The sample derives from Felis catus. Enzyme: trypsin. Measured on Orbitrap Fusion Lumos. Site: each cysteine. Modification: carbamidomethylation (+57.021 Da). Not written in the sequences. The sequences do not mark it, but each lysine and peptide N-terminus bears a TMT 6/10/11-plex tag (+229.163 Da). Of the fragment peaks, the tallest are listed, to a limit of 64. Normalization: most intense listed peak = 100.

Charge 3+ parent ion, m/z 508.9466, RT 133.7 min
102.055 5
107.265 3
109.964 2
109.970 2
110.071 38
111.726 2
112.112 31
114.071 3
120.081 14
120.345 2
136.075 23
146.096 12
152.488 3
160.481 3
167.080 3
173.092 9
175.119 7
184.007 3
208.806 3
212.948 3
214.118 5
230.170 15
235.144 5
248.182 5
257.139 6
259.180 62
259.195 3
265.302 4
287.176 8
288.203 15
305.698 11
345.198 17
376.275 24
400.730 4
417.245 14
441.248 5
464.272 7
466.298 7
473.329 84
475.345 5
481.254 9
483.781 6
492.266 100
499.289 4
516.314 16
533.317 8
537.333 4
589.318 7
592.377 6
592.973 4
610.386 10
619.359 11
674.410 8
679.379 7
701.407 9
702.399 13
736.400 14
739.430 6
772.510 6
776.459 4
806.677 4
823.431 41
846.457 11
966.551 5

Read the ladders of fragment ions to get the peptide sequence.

The precursor at m/z 508.9466, charge 3+, has a neutral mass of 1523.818 Da.

Take water plus a proton (19.018) as the start and read the y series from the C-terminus:
y1 175.119: +156.101 = R
y2 288.203: +113.084 = L/I
y3 417.245: +129.042 = E
y4 516.314: +99.069 = V
y5 679.379: +163.065 = Y
y6 736.400: +57.021 = G
y7 823.431: +87.031 = S
From: last y ion; to: whole peptide (MH+); difference: 701.39 = a gap of unknown composition

The b ladder begins at 1.007 (a proton) and is read from the N-terminus:
b1 345.198: +344.191 = D with the terminal +229.16
b2 492.266: +147.068 = F
b3 589.318: +97.052 = P
b4 702.399: +113.081 = L/I
b6 846.457: +144.058 = a gap that may be G + S (this step gives no order)

Matched to DFPLSGYVELR, 1523.819 Da calc. The steps do not tell L from I, so the letters chosen there are not shown by the ladders.

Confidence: 0.99
Fragment annotation: {"y1": 175.119, "y2": 288.203, "y3": 417.245, "y4": 516.314, "y5": 679.379, "y6": 736.400, "y7": 823.431, "b1": 345.198, "b2": 492.266, "b3": 589.318, "b4": 702.399, "b6": 846.457, "y4-NH3": 499.289, "a2": 464.272, "a4": 674.410, "imm. E": 102.055, "imm. F": 120.081, "imm. Y": 136.075, "cleaved tag": 230.170}